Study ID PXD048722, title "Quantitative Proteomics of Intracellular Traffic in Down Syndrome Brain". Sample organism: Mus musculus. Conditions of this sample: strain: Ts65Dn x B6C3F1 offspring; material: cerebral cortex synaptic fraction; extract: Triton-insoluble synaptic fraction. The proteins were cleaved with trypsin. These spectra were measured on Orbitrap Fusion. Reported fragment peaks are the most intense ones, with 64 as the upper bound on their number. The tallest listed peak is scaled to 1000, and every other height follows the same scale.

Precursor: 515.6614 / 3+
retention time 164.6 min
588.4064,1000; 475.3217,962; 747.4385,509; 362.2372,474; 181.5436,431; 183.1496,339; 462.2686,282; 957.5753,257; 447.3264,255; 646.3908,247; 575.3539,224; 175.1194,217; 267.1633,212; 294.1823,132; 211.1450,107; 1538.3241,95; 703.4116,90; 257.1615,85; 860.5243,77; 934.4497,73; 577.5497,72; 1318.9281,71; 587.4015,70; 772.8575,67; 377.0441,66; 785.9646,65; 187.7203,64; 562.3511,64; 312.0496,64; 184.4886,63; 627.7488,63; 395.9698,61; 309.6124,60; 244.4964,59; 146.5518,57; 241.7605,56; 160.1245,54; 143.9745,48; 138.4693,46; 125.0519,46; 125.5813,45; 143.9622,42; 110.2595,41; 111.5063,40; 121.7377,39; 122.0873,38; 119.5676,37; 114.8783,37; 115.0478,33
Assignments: y1 175.1194, internal IP-CO 183.1496, internal IP 211.1450, y2-NH3 257.1615, b1 362.2372, a2 447.3264, y4 462.2686, b2 475.3217, y5 575.3539, b3 588.4064, y6 646.3908, y7 747.4385, y8 860.5243, y9 957.5753
Rank 1: [TMTpro]-GIIPLTAISTVR, probability 99%
Formula: C64[13C]7H126N16[15N]2O19
Monoisotopic mass: 1543.9622 Da
Precursor error: +0.1 ppm
Backbone bonds with an ion: 9 of 11
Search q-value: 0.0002
Source protein: Arf-GAP with Rho-GAP domain, ANK repeat and PH domain-containing protein 2 (Arap2, Q8BZ05)
Protein positions: 523-534
Stretches of unproven order: S9-V11